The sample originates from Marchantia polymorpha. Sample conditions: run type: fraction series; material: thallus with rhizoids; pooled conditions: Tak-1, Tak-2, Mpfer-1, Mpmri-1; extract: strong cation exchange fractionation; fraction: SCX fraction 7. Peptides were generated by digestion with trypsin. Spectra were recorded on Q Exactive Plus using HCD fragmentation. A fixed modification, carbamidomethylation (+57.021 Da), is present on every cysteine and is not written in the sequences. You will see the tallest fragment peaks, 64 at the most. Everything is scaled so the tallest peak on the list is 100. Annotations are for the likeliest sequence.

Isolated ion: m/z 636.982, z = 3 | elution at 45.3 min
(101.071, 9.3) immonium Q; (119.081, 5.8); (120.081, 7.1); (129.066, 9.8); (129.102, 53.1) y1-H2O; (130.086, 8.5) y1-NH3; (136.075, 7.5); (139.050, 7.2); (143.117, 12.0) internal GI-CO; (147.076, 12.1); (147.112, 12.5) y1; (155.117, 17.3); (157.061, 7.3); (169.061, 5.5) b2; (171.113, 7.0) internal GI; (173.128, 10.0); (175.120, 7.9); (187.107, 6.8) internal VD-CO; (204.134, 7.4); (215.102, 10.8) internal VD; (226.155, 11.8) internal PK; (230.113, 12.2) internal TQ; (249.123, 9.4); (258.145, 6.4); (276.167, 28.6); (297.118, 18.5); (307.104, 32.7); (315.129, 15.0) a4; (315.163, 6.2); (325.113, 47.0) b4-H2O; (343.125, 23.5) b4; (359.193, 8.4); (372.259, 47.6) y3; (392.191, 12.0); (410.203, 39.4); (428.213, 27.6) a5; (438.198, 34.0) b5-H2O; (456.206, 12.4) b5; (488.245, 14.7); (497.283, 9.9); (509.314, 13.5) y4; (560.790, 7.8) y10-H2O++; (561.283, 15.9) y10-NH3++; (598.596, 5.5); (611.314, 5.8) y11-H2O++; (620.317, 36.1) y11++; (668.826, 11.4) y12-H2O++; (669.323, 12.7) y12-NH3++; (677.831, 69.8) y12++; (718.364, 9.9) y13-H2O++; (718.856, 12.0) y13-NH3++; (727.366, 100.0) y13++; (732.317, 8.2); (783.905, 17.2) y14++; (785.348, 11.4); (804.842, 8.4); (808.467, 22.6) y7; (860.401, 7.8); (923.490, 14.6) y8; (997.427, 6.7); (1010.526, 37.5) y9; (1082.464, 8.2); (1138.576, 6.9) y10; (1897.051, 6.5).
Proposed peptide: [Gln->pyro-Glu]-QGSSIVDTQSDGIEHPKK
Probability correct: 99%
Mods: cyclisation to pyroglutamate on the N-terminus
Formula: C80H129N23O31
Share of listed intensity explained: 68%
Cleavages seen: 12 of 17
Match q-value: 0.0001
Taxon: Marchantia polymorpha
Neutral mass: 1907.924 Da
Order not fixed by the main ion series: Q1-G2, G12-E14, P16-K17